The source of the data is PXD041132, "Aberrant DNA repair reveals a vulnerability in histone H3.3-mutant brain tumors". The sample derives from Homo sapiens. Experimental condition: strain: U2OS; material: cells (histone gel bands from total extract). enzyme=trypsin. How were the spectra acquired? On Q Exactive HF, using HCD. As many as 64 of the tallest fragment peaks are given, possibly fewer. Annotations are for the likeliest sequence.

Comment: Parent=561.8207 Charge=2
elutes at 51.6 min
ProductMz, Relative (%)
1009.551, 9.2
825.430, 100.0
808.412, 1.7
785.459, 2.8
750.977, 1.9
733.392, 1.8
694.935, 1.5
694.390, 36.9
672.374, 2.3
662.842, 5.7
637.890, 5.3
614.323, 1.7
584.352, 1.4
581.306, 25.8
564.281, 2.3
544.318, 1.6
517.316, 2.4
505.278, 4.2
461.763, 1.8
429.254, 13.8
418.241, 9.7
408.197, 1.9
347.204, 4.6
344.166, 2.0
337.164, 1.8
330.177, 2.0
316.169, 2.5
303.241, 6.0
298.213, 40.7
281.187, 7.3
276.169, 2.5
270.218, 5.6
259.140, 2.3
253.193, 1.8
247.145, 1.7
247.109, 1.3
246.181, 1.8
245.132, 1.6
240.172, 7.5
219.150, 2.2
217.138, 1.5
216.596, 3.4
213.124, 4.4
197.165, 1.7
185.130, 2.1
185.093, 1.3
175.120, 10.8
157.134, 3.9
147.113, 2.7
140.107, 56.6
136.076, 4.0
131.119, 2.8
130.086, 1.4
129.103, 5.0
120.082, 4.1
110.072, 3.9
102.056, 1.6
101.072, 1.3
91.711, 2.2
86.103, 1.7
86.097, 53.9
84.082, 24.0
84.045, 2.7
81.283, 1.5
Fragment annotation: imm(L/I) at 86.097, imm(Y) at 136.076, y(1) at 175.120, internal ML-CO at 217.138, internal ML at 245.132, y(2)-NH3 at 259.140, a(2) at 270.218, y(2) at 276.169, b(2)-NH3 at 281.187, b(2) at 298.213, internal K[Propionyl]M at 316.169, y(3)-NH3 at 330.177, y(3) at 347.204, internal MLY at 408.197, y(4) at 418.241, b(3) at 429.254, y(8)++ at 505.278, y(5)-NH3 at 564.281, y(5) at 581.306, y(6) at 694.390, y(7) at 825.430, y(8) at 1009.551
Match: LK[Propionyl]MLYAATR
ID confidence: 90%
Also possible: none found
Molecular formula: C51H87N13O13S
Precursor mass error: +0.1 ppm
Bond coverage: 8 of 8
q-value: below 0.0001
Taxon: Homo sapiens
Neutral mass: 1121.627 Da
Order taken from the database: none